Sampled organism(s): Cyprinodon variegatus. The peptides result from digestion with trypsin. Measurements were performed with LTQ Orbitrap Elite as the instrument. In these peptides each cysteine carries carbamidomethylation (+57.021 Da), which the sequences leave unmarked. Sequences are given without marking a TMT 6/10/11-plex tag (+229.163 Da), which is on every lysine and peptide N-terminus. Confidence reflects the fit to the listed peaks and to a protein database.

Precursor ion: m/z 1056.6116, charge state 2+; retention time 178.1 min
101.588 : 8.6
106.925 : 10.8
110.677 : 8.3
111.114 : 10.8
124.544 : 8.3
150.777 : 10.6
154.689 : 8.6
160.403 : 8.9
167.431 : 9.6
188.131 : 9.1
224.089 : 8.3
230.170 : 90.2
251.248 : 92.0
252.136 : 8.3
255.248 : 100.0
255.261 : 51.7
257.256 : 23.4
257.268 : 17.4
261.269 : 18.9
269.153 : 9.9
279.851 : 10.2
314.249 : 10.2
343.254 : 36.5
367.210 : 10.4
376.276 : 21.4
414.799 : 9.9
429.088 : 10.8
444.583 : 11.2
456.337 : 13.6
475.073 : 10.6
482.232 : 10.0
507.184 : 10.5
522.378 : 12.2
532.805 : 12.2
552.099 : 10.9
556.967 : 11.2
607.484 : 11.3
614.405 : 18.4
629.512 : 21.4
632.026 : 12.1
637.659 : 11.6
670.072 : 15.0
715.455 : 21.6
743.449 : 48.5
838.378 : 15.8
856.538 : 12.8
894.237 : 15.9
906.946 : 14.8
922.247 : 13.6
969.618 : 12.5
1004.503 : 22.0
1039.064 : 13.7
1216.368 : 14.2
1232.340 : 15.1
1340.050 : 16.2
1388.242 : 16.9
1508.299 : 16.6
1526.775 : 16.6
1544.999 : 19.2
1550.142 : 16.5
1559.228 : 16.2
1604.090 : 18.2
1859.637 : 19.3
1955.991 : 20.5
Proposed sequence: LLTGEIFNFSSLQGK 90%
PTMs: only the fixed ones; Error: +2.6 ppm; Share of listed intensity explained: 22%; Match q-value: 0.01
Peak identities: 230.17 -> intact tag, 343.25 -> b1, 376.28 -> y1, 456.34 -> b2, 614.41 -> b4, 715.46 -> a5, 743.45 -> b5, 856.54 -> b6